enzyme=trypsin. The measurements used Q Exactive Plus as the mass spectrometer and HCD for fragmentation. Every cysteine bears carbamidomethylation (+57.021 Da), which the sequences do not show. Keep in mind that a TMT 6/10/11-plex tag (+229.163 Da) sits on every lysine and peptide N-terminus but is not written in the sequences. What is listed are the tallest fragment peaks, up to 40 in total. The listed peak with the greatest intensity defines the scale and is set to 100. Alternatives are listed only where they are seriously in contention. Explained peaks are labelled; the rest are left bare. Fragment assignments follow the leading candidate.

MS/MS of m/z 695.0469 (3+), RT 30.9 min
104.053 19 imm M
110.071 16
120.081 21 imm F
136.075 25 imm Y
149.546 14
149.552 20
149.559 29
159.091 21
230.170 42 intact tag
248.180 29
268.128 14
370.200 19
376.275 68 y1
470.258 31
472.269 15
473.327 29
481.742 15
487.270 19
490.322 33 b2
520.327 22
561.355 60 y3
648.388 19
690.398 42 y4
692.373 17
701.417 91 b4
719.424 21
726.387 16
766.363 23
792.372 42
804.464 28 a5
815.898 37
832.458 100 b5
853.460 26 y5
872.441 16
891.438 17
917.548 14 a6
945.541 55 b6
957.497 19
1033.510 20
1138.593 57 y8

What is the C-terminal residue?
It is lysine (K).

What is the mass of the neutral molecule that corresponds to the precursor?
The calculation (m/z − 1.00728) × 3 returns 2082.119 Da.

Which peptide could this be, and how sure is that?
LFPNMLPSTYEGQK, probability 99%

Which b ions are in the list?
b2, b4, b5 and b6.

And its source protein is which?
Letm1 RBD domain-containing protein (CTHT_0073430, G0SHU7, Chaetomium thermophilum), residues 240 to 253.

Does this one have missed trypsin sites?
Missed sites: 0.